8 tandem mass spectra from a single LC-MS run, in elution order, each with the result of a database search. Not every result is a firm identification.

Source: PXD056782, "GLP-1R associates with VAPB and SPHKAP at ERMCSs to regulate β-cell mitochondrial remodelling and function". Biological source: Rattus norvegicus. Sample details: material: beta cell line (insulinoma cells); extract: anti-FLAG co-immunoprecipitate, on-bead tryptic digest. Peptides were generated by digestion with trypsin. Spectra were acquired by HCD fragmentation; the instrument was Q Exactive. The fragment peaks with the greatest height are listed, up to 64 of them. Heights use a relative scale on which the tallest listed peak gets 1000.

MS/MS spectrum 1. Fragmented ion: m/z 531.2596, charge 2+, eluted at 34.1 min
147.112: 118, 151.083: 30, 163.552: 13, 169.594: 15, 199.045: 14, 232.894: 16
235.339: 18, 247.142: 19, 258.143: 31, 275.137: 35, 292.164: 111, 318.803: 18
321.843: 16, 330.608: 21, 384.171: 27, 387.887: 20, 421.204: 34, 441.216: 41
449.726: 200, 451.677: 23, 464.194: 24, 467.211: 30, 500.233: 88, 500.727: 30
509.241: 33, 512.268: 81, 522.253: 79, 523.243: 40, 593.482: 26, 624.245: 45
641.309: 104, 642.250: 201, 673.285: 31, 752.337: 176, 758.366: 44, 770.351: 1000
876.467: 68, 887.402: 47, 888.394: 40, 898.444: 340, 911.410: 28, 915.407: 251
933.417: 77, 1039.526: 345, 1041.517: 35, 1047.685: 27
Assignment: YKEETIEK with a sodium ion in place of a proton (+21.982 Da) (unlocalised)
Posterior probability: 0.90
Could also be: none
Assigned peaks:
147.112: 118 <y1>, 151.083: 30 <?>, 163.552: 13 <?>, 169.594: 15 <?>, 199.045: 14 <?>, 232.894: 16 <?>
235.339: 18 <?>, 247.142: 19 <?>, 258.143: 31 <KE internal>, 275.137: 35 <b2-NH3>, 292.164: 111 <b2>, 318.803: 18 <?>
321.843: 16 <?>, 330.608: 21 <?>, 384.171: 27 <?>, 387.887: 20 <?>, 421.204: 34 <b3>, 441.216: 41 <y7-NH3^2>
449.726: 200 <y7^2>, 451.677: 23 <?>, 464.194: 24 <?>, 467.211: 30 <?>, 500.233: 88 <?>, 500.727: 30 <?>
509.241: 33 <?>, 512.268: 81 <y4>, 522.253: 79 <prec-H2O^2>, 523.243: 40 <?>, 593.482: 26 <?>, 624.245: 45 <?>
641.309: 104 <y5>, 642.250: 201 <?>, 673.285: 31 <?>, 752.337: 176 <y6-H2O>, 758.366: 44 <?>, 770.351: 1000 <y6>
876.467: 68 <?>, 887.402: 47 <a7>, 888.394: 40 <?>, 898.444: 340 <y7>, 911.410: 28 <?>, 915.407: 251 <b7>
933.417: 77 <?>, 1039.526: 345 <?>, 1041.517: 35 <?>, 1047.685: 27 <?>

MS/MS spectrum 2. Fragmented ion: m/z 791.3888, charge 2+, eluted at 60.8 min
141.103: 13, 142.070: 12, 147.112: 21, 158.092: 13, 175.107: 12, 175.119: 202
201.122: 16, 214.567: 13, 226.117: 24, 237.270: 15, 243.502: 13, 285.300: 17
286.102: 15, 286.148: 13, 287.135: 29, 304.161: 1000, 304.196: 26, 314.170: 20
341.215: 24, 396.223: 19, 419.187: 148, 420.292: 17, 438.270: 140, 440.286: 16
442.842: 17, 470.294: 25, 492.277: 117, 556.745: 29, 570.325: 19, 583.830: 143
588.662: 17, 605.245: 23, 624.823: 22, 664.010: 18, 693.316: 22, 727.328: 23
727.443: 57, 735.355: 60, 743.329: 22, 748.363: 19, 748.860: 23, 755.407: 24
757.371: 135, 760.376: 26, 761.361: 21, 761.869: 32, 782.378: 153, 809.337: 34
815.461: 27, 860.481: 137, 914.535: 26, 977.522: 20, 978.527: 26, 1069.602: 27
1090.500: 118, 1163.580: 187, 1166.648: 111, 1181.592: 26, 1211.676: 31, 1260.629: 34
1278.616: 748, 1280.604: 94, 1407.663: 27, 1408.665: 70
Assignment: KILDSVGIEADDER, carrying a sodium ion in place of a proton (+21.982 Da) at an undetermined site
Posterior probability: 0.40
Could also be: none
Assigned peaks:
141.103: 13 <?>, 142.070: 12 <?>, 147.112: 21 <?>, 158.092: 13 <y1-NH3>, 175.107: 12 <?>, 175.119: 202 <y1>
201.122: 16 <?>, 214.567: 13 <?>, 226.117: 24 <?>, 237.270: 15 <?>, 243.502: 13 <?>, 285.300: 17 <?>
286.102: 15 <?>, 286.148: 13 <y2-H2O>, 287.135: 29 <y2-NH3>, 304.161: 1000 <y2>, 304.196: 26 <?>, 314.170: 20 <IEA internal>
341.215: 24 <?>, 396.223: 19 <?>, 419.187: 148 <y3>, 420.292: 17 <?>, 438.270: 140 <?>, 440.286: 16 <?>
442.842: 17 <?>, 470.294: 25 <?>, 492.277: 117 <b4>, 556.745: 29 <?>, 570.325: 19 <?>, 583.830: 143 <?>
588.662: 17 <?>, 605.245: 23 <y5>, 624.823: 22 <?>, 664.010: 18 <?>, 693.316: 22 <?>, 727.328: 23 <y13^2>
727.443: 57 <?>, 735.355: 60 <?>, 743.329: 22 <?>, 748.363: 19 <?>, 748.860: 23 <?>, 755.407: 24 <?>
757.371: 135 <?>, 760.376: 26 <?>, 761.361: 21 <?>, 761.869: 32 <?>, 782.378: 153 <prec-H2O^2>, 809.337: 34 <?>
815.461: 27 <?>, 860.481: 137 <?>, 914.535: 26 <?>, 977.522: 20 <b9>, 978.527: 26 <?>, 1069.602: 27 <?>
1090.500: 118 <y10>, 1163.580: 187 <b11>, 1166.648: 111 <?>, 1181.592: 26 <?>, 1211.676: 31 <?>, 1260.629: 34 <b12-H2O>
1278.616: 748 <b12>, 1280.604: 94 <?>, 1407.663: 27 <b13>, 1408.665: 70 <?>

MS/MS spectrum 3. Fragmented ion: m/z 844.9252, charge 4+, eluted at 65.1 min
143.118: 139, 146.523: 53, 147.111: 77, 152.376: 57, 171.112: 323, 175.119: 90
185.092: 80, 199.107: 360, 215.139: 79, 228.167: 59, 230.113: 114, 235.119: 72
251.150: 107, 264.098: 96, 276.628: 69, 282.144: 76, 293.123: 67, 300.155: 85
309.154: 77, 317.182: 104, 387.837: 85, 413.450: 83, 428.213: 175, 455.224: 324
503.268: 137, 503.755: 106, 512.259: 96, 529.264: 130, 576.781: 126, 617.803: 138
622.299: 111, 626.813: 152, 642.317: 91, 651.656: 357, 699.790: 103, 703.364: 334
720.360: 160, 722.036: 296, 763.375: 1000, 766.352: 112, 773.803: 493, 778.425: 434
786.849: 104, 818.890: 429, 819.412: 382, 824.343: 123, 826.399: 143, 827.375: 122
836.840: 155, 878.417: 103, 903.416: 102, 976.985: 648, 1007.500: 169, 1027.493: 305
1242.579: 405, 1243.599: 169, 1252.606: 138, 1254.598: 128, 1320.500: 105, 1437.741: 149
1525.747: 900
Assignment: GLPTQQKPDLNETPTTQPSVSDSHLAELQDK at M+2
Posterior probability: 0.60
Could also be: none
Assigned peaks:
143.118: 139 <a2>, 146.523: 53 <?>, 147.111: 77 <y1>, 152.376: 57 <?>, 171.112: 323 <b2>, 175.119: 90 <?>
185.092: 80 <PS internal>, 199.107: 360 <PT internal>, 215.139: 79 <?>, 228.167: 59 <?>, 230.113: 114 <TQ internal>, 235.119: 72 <?>
251.150: 107 <HL internal>, 264.098: 96 <?>, 276.628: 69 <?>, 282.144: 76 <TPT-H2O internal>, 293.123: 67 <?>, 300.155: 85 <TPT internal>
309.154: 77 <?>, 317.182: 104 <?>, 387.837: 85 <?>, 413.450: 83 <?>, 428.213: 175 <PTTQ internal>, 455.224: 324 <PTQQ internal>
503.268: 137 <?>, 503.755: 106 <?>, 512.259: 96 <y9-NH3^2>, 529.264: 130 <?>, 576.781: 126 <?>, 617.803: 138 <?>
622.299: 111 <?>, 626.813: 152 <?>, 642.317: 91 <?>, 651.656: 357 <y18^3>, 699.790: 103 <?>, 703.364: 334 <y6>
720.360: 160 <?>, 722.036: 296 <?>, 763.375: 1000 <y14^2>, 766.352: 112 <?>, 773.803: 493 <?>, 778.425: 434 <?>
786.849: 104 <?>, 818.890: 429 <y15-NH3^2>, 819.412: 382 <?>, 824.343: 123 <?>, 826.399: 143 <?>, 827.375: 122 <?>
836.840: 155 <?>, 878.417: 103 <?>, 903.416: 102 <?>, 976.985: 648 <y18^2>, 1007.500: 169 <?>, 1027.493: 305 <y19^2>
1242.579: 405 <y11>, 1243.599: 169 <?>, 1252.606: 138 <?>, 1254.598: 128 <y23-NH3^2>, 1320.500: 105 <?>, 1437.741: 149 <?>
1525.747: 900 <y14>

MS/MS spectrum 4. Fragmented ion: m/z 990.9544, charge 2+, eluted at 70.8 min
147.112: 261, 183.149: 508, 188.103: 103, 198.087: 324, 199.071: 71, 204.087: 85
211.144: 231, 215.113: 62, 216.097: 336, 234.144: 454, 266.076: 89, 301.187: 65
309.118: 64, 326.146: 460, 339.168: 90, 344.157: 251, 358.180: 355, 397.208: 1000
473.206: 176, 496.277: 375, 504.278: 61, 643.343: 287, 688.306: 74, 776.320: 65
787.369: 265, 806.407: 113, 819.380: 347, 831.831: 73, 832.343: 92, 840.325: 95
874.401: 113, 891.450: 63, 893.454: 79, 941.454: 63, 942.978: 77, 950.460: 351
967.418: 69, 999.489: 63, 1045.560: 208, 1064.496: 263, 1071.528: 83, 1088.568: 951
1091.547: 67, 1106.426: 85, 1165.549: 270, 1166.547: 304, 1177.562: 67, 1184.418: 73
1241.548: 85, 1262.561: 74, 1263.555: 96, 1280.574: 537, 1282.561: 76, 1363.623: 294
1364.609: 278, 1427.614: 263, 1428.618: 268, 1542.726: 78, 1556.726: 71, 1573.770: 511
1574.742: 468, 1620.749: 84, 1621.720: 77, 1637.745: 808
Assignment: NTQPIM[Oxidation]N[Deamidated]TNGSYFVYSK
Posterior probability: 0.90
Could also be: NTQPIM[Oxidation]NTN[Deamidated]GSYFVYSK 0.05
Modified residues: oxidation on M6 and deamidation on N7; Calculated mass: 1979.8935 Da; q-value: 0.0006
Assigned peaks for the first candidate:
147.112: 261 <y1>, 183.149: 508 <PI-CO internal>, 188.103: 103 <a2>, 198.087: 324 <b2-H2O>, 199.071: 71 <b2-NH3>, 204.087: 85 <?>
211.144: 231 <PI internal>, 215.113: 62 <?>, 216.097: 336 <b2>, 234.144: 454 <y2>, 266.076: 89 <?>, 301.187: 65 <?>
309.118: 64 <?>, 326.146: 460 <b3-H2O>, 339.168: 90 <?>, 344.157: 251 <b3>, 358.180: 355 <PIM[Oxidation] internal>, 397.208: 1000 <y3>
473.206: 176 <PIM[Oxidation]N[Deamidated] internal>, 496.277: 375 <y4>, 504.278: 61 <?>, 643.343: 287 <y5>, 688.306: 74 <?>, 776.320: 65 <?>
787.369: 265 <?>, 806.407: 113 <y6>, 819.380: 347 <y14^2>, 831.831: 73 <?>, 832.343: 92 <?>, 840.325: 95 <?>
874.401: 113 <y15-H2O^2>, 891.450: 63 <?>, 893.454: 79 <?>, 941.454: 63 <?>, 942.978: 77 <?>, 950.460: 351 <y8>
967.418: 69 <?>, 999.489: 63 <?>, 1045.560: 208 <?>, 1064.496: 263 <y9>, 1071.528: 83 <?>, 1088.568: 951 <?>
1091.547: 67 <?>, 1106.426: 85 <?>, 1165.549: 270 <y10>, 1166.547: 304 <y10 13C>, 1177.562: 67 <?>, 1184.418: 73 <?>
1241.548: 85 <?>, 1262.561: 74 <y11-H2O>, 1263.555: 96 <y11-NH3>, 1280.574: 537 <y11>, 1282.561: 76 <?>, 1363.623: 294 <?>
1364.609: 278 <?>, 1427.614: 263 <y12>, 1428.618: 268 <y12 13C>, 1542.726: 78 <?>, 1556.726: 71 <?>, 1573.770: 511 <?>
1574.742: 468 <?>, 1620.749: 84 <?>, 1621.720: 77 <?>, 1637.745: 808 <y14>

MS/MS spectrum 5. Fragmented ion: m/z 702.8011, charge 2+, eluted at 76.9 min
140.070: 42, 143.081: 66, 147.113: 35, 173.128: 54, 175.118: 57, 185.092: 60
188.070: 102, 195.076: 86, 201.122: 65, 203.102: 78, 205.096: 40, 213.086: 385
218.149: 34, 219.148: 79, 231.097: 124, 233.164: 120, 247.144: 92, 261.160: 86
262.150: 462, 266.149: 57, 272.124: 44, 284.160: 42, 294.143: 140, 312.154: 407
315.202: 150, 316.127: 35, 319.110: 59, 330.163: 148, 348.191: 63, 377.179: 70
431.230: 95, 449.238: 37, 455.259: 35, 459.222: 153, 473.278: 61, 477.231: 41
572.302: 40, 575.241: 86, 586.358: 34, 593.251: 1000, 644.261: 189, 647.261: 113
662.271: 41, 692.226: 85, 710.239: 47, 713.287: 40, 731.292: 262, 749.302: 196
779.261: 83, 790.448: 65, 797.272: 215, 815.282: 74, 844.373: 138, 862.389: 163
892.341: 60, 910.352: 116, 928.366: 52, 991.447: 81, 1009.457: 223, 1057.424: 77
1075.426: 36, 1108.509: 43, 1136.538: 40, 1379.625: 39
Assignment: ETVFLSC[Dioxidation]SEDSR
Posterior probability: 0.90
Could also be: none
Modified residues: dioxidation on C7; Calculated mass: 1403.5875 Da; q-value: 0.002
Assigned peaks:
140.070: 42 <?>, 143.081: 66 <?>, 147.113: 35 <?>, 173.128: 54 <TV-CO internal>, 175.118: 57 <y1>, 185.092: 60 <?>
188.070: 102 <?>, 195.076: 86 <?>, 201.122: 65 <TV internal>, 203.102: 78 <a2>, 205.096: 40 <?>, 213.086: 385 <b2-H2O>
218.149: 34 <?>, 219.148: 79 <VF-CO internal>, 231.097: 124 <b2>, 233.164: 120 <FL-CO internal>, 247.144: 92 <VF internal>, 261.160: 86 <FL internal>
262.150: 462 <y2>, 266.149: 57 <?>, 272.124: 44 <?>, 284.160: 42 <?>, 294.143: 140 <?>, 312.154: 407 <b3-H2O>
315.202: 150 <?>, 316.127: 35 <?>, 319.110: 59 <?>, 330.163: 148 <b3>, 348.191: 63 <TVF internal>, 377.179: 70 <y3>
431.230: 95 <?>, 449.238: 37 <a4>, 455.259: 35 <?>, 459.222: 153 <b4-H2O>, 473.278: 61 <?>, 477.231: 41 <b4>
572.302: 40 <b5-H2O>, 575.241: 86 <y5-H2O>, 586.358: 34 <?>, 593.251: 1000 <y5>, 644.261: 189 <?>, 647.261: 113 <?>
662.271: 41 <?>, 692.226: 85 <?>, 710.239: 47 <y6-H2O>, 713.287: 40 <?>, 731.292: 262 <?>, 749.302: 196 <?>
779.261: 83 <?>, 790.448: 65 <?>, 797.272: 215 <y7-H2O>, 815.282: 74 <y7>, 844.373: 138 <?>, 862.389: 163 <?>
892.341: 60 <?>, 910.352: 116 <y8-H2O>, 928.366: 52 <y8>, 991.447: 81 <?>, 1009.457: 223 <?>, 1057.424: 77 <y9-H2O>
1075.426: 36 <y9>, 1108.509: 43 <?>, 1136.538: 40 <?>, 1379.625: 39 <?>

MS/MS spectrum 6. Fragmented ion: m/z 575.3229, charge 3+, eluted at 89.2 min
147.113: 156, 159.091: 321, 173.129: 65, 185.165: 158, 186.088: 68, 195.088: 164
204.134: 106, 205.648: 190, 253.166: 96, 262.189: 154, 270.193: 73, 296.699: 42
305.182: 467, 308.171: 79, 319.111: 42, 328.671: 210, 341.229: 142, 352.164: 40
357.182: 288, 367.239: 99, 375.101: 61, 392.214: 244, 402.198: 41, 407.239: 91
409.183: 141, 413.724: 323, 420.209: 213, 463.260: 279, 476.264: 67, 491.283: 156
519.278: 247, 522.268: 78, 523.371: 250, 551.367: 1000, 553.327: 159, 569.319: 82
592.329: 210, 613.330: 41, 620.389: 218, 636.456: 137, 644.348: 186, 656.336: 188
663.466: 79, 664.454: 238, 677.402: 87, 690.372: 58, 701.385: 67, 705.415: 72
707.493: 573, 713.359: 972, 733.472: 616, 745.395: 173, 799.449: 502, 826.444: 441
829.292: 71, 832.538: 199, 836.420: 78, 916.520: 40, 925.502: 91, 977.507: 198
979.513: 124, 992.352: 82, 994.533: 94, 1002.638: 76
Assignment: LRAPIIC[Dioxidation]VLGHVDTGK
Posterior probability: 0.90
Could also be: none
Modified residues: dioxidation on C7; Calculated mass: 1722.9451 Da; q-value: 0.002
Assigned peaks:
147.113: 156 <y1>, 159.091: 321 <?>, 173.129: 65 <?>, 185.165: 158 <?>, 186.088: 68 <?>, 195.088: 164 <GH internal>
204.134: 106 <y2>, 205.648: 190 <?>, 253.166: 96 <b2-NH3>, 262.189: 154 <?>, 270.193: 73 <b2>, 296.699: 42 <?>
305.182: 467 <y3>, 308.171: 79 <LGH internal>, 319.111: 42 <?>, 328.671: 210 <y6^2>, 341.229: 142 <b3>, 352.164: 40 <HVD internal>
357.182: 288 <y7^2>, 367.239: 99 <?>, 375.101: 61 <?>, 392.214: 244 <?>, 402.198: 41 <y4-H2O>, 407.239: 91 <VLGH internal>
409.183: 141 <GHVD internal>, 413.724: 323 <y8^2>, 420.209: 213 <y4>, 463.260: 279 <y9^2>, 476.264: 67 <?>, 491.283: 156 <?>
519.278: 247 <y5>, 522.268: 78 <?>, 523.371: 250 <a5>, 551.367: 1000 <b5>, 553.327: 159 <?>, 569.319: 82 <prec-H2O^3>
592.329: 210 <?>, 613.330: 41 <?>, 620.389: 218 <?>, 636.456: 137 <a6>, 644.348: 186 <?>, 656.336: 188 <y6>
663.466: 79 <?>, 664.454: 238 <b6>, 677.402: 87 <?>, 690.372: 58 <?>, 701.385: 67 <b13-H2O^2>, 705.415: 72 <?>
707.493: 573 <?>, 713.359: 972 <y7>, 733.472: 616 <?>, 745.395: 173 <?>, 799.449: 502 <b7>, 826.444: 441 <y8>
829.292: 71 <?>, 832.538: 199 <?>, 836.420: 78 <?>, 916.520: 40 <?>, 925.502: 91 <y9>, 977.507: 198 <?>
979.513: 124 <?>, 992.352: 82 <?>, 994.533: 94 <?>, 1002.638: 76 <?>

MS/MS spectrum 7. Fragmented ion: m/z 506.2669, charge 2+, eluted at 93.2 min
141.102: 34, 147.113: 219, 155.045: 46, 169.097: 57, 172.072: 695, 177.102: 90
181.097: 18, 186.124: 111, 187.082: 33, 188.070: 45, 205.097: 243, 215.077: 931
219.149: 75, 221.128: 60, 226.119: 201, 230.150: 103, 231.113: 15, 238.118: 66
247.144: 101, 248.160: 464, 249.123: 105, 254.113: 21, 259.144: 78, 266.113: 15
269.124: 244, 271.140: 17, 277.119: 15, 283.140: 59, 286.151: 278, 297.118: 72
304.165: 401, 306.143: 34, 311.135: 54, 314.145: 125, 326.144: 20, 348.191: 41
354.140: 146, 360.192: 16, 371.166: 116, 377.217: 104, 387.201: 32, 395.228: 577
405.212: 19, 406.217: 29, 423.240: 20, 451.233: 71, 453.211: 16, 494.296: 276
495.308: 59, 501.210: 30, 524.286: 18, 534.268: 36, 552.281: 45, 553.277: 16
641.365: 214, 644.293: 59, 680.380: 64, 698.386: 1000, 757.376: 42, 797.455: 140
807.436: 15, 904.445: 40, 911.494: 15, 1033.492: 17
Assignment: [Carbamyl]-GNVGFVFTK
Posterior probability: 0.85
Could also be: none
Modified residues: carbamylation on the N-terminus; Calculated mass: 1010.5185 Da; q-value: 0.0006
Assigned peaks:
141.102: 34 <?>, 147.113: 219 <y1>, 155.045: 46 <?>, 169.097: 57 <?>, 172.072: 695 <?>, 177.102: 90 <GF-CO internal>
181.097: 18 <?>, 186.124: 111 <?>, 187.082: 33 <a2>, 188.070: 45 <?>, 205.097: 243 <GF internal>, 215.077: 931 <b2>
219.149: 75 <FV-CO internal>, 221.128: 60 <FT-CO internal>, 226.119: 201 <?>, 230.150: 103 <y2-H2O>, 231.113: 15 <FT-H2O internal>, 238.118: 66 <?>
247.144: 101 <FV internal>, 248.160: 464 <y2>, 249.123: 105 <FT internal>, 254.113: 21 <?>, 259.144: 78 <?>, 266.113: 15 <?>
269.124: 244 <?>, 271.140: 17 <NVG internal>, 277.119: 15 <?>, 283.140: 59 <?>, 286.151: 278 <a3>, 297.118: 72 <b3-NH3>
304.165: 401 <VGF internal>, 306.143: 34 <?>, 311.135: 54 <?>, 314.145: 125 <b3>, 326.144: 20 <?>, 348.191: 41 <VFT internal>
354.140: 146 <b4-NH3>, 360.192: 16 <?>, 371.166: 116 <b4>, 377.217: 104 <y3-H2O>, 387.201: 32 <?>, 395.228: 577 <y3>
405.212: 19 <?>, 406.217: 29 <?>, 423.240: 20 <?>, 451.233: 71 <GFVF internal>, 453.211: 16 <?>, 494.296: 276 <y4>
495.308: 59 <?>, 501.210: 30 <b5-NH3>, 524.286: 18 <?>, 534.268: 36 <?>, 552.281: 45 <?>, 553.277: 16 <?>
641.365: 214 <y5>, 644.293: 59 <?>, 680.380: 64 <y6-H2O>, 698.386: 1000 <y6>, 757.376: 42 <?>, 797.455: 140 <y7>
807.436: 15 <?>, 904.445: 40 <?>, 911.494: 15 <y8>, 1033.492: 17 <?>

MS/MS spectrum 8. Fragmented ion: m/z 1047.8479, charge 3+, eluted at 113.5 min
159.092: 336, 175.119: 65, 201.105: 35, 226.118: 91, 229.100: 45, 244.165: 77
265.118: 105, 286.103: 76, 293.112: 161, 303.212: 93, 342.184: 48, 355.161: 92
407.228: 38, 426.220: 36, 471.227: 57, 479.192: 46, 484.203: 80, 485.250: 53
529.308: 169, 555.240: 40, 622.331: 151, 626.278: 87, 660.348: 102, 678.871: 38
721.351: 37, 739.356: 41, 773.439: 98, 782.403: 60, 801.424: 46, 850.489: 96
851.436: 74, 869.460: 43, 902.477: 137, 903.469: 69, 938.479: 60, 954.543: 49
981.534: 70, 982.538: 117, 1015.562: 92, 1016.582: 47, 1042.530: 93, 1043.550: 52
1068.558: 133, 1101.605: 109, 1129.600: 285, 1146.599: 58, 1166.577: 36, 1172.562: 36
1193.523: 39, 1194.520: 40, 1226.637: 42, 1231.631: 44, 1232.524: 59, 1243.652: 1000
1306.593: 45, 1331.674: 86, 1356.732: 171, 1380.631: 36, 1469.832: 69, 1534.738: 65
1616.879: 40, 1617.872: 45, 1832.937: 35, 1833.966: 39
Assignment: YEWPQEEAAGFTDFLLPMLELMPEKR at M+1
Posterior probability: 0.99
Could also be: none
Modified residues: none; Calculated mass: 3139.5035 Da; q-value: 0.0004
Assigned peaks:
159.092: 336 <imm. W>, 175.119: 65 <y1>, 201.105: 35 <PM-CO internal>, 226.118: 91 <PQ internal>, 229.100: 45 <PM internal>, 244.165: 77 <?>
265.118: 105 <a2>, 286.103: 76 <?>, 293.112: 161 <b2>, 303.212: 93 <y2>, 342.184: 48 <LPM internal>, 355.161: 92 <PQE internal>
407.228: 38 <?>, 426.220: 36 <?>, 471.227: 57 <PMLE internal>, 479.192: 46 <b3>, 484.203: 80 <PQEE internal>, 485.250: 53 <?>
529.308: 169 <y4>, 555.240: 40 <PQEEA internal>, 622.331: 151 <y10^2>, 626.278: 87 <PQEEAA internal>, 660.348: 102 <y5>, 678.871: 38 <y11^2>
721.351: 37 <?>, 739.356: 41 <?>, 773.439: 98 <y6>, 782.403: 60 <?>, 801.424: 46 <?>, 850.489: 96 <?>
851.436: 74 <?>, 869.460: 43 <?>, 902.477: 137 <y7>, 903.469: 69 <?>, 938.479: 60 <?>, 954.543: 49 <?>
981.534: 70 <?>, 982.538: 117 <?>, 1015.562: 92 <y8>, 1016.582: 47 <?>, 1042.530: 93 <?>, 1043.550: 52 <?>
1068.558: 133 <?>, 1101.605: 109 <?>, 1129.600: 285 <?>, 1146.599: 58 <y9>, 1166.577: 36 <?>, 1172.562: 36 <?>
1193.523: 39 <?>, 1194.520: 40 <?>, 1226.637: 42 <y10-NH3>, 1231.631: 44 <?>, 1232.524: 59 <?>, 1243.652: 1000 <y10>
1306.593: 45 <?>, 1331.674: 86 <y23^2>, 1356.732: 171 <y11>, 1380.631: 36 <?>, 1469.832: 69 <y12>, 1534.738: 65 <?>
1616.879: 40 <y13>, 1617.872: 45 <y13 13C>, 1832.937: 35 <?>, 1833.966: 39 <?>